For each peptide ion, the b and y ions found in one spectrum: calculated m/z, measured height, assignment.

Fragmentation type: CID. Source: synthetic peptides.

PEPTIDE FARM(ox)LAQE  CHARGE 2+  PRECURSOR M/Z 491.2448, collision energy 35
1. 148.060 / 7 (y1)
2. 219.113 / 4 (b2)
3. 276.119 / 19 (y2)
4. 318.170 / 1 (b5²⁺)
5. 347.156 / 9 (y3)
6. 353.689 / 11 (b6²⁺)
7. 375.214 / 5 (b3)
8. 382.192 / 6 (y6²⁺)
9. 417.711 / 100 (y7²⁺)
10. 417.718 / 100 (b7²⁺)
11. 460.240 / 4 (y4)
12. 522.249 / 4 (b4)
13. 607.276 / 4 (y5)
14. 635.333 / 30 (b5)
15. 706.370 / 74 (b6)
16. 763.377 / 9 (y6)
17. 834.414 / 33 (y7)
18. 834.429 / 33 (b7)

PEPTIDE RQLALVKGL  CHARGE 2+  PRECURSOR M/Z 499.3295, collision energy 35
1. 189.123 / 4 (y2)
2. 235.148 / 1 (b4²⁺)
3. 285.167 / 1 (b2)
4. 291.690 / 1 (b5²⁺)
5. 317.218 / 22 (y3)
6. 341.224 / 1 (b6²⁺)
7. 398.251 / 3 (b3)
8. 405.271 / 1 (b7²⁺)
9. 416.287 / 5 (y4)
10. 421.279 / 1 (y8²⁺)
11. 433.782 / 24 (b8²⁺)
12. 469.288 / 5 (b4)
13. 529.371 / 1 (y5)
14. 582.372 / 22 (b5)
15. 600.408 / 1 (y6)
16. 681.441 / 100 (b6)
17. 713.492 / 1 (y7)
18. 809.536 / 13 (b7)
19. 841.551 / 1 (y8)
20. 866.557 / 1 (b8)

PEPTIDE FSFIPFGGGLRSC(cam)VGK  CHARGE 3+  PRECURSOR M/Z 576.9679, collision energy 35
1. 204.134 / 1 (y2)
2. 232.120 / 1 (y4²⁺)
3. 235.108 / 3 (b2)
4. 303.203 / 1 (y3)
5. 353.687 / 1 (y6²⁺)
6. 382.176 / 5 (b3)
7. 410.229 / 1 (y7²⁺)
8. 438.740 / 1 (y8²⁺)
9. 463.233 / 1 (y4)
10. 467.250 / 10 (y9²⁺)
11. 495.260 / 11 (b4)
12. 550.265 / 1 (y5)
13. 569.295 / 1 (y11²⁺)
14. 590.319 / 1 (b11²⁺)
15. 592.313 / 1 (b5)
16. 617.822 / 100 (y12²⁺)
17. 674.364 / 10 (y13²⁺)
18. 706.366 / 1 (y6)
19. 713.850 / 1 (b13²⁺)
20. 739.381 / 1 (b6)
21. 747.898 / 28 (y14²⁺)
22. 791.414 / 7 (y15²⁺)
23. 791.895 / 7 (b15²⁺)
24. 796.403 / 5 (b7)
25. 819.451 / 1 (y7)
26. 853.424 / 1 (b8)
27. 876.472 / 1 (y8)
28. 910.446 / 1 (b9)
29. 933.493 / 1 (y9)
30. 990.515 / 1 (y10)
31. 1023.530 / 1 (b10)
32. 1234.636 / 1 (y12)

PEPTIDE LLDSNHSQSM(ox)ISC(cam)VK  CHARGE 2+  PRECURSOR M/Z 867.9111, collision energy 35
1. 246.181 / 1 (y2)
2. 342.202 / 3 (b3)
3. 384.188 / 1 (b7²⁺)
4. 406.212 / 16 (y3)
5. 429.234 / 2 (b4)
6. 448.217 / 1 (b8²⁺)
7. 484.731 / 1 (y8²⁺)
8. 493.244 / 57 (y4)
9. 528.247 / 2 (y9²⁺)
10. 543.277 / 7 (b5)
11. 565.251 / 12 (b10²⁺)
12. 596.776 / 19 (y10²⁺)
13. 606.328 / 25 (y5)
14. 621.793 / 10 (b11²⁺)
15. 653.798 / 11 (y11²⁺)
16. 665.309 / 35 (b12²⁺)
17. 680.336 / 63 (b6)
18. 697.314 / 79 (y12²⁺)
19. 745.324 / 13 (b13²⁺)
20. 753.363 / 16 (y6)
21. 754.827 / 85 (y13²⁺)
22. 767.368 / 27 (b7)
23. 794.858 / 9 (b14²⁺)
24. 811.369 / 18 (y14²⁺)
25. 840.395 / 52 (y7)
26. 895.427 / 30 (b8)
27. 968.454 / 25 (y8)
28. 982.459 / 13 (b9)
29. 1055.486 / 100 (y9)
30. 1129.494 / 24 (b10)
31. 1192.545 / 45 (y10)
32. 1242.578 / 46 (b11)
33. 1306.588 / 8 (y11)
34. 1329.610 / 14 (b12)
35. 1393.620 / 4 (y12)
36. 1489.641 / 10 (b13)
37. 1508.647 / 5 (y13)
38. 1588.709 / 15 (b14)